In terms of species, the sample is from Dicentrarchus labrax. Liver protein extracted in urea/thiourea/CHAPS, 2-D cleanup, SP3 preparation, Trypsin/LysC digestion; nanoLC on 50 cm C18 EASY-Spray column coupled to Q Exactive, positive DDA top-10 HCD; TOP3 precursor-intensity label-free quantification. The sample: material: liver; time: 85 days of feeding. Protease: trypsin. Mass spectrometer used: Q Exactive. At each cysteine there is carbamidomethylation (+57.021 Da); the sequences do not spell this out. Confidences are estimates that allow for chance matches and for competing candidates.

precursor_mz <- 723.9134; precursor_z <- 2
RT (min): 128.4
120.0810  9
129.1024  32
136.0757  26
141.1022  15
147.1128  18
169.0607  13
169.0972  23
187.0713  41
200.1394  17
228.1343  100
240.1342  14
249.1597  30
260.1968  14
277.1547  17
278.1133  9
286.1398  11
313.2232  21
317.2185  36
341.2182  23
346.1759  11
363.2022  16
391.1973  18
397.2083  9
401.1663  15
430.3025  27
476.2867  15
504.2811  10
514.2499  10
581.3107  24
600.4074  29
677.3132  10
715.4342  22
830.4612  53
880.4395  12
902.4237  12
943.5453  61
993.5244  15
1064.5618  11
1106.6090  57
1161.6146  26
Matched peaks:
  147.11 y1 +K
  260.20 y2 +L
  317.22 y3 +G
  430.30 y4 +I
  600.41 y6 +GL
  715.43 y7 +D
  830.46 y8 +D
  943.55 y9 +I
  1106.61 y10 +Y
  228.13 b3 +GGI
  341.22 b4 +I
  504.28 b5 +Y
  129.10 y1-H2O
  200.14 a3
  313.22 a4
  476.29 a5
  249.16 int. IY-CO
  277.15 int. IY
  401.17 int. IDDG
  136.08 Imm-Y
Leading candidate: GGIIYIDDGLIGLK (almost certain)
Modified residues: none
Calculated mass: 1445.8130 Da
Error: -0.5 ppm
Explained intensity: 67%
Bonds covered: 10 of 13
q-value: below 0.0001
Taxon: Dicentrarchus labrax
Likely interfering peptide: EGVPALDNYLDKL (2+, m/z 723.88): b2 187.07, b3 286.14, y7 880.44, y8 993.52, y9 1064.56, y10 1161.61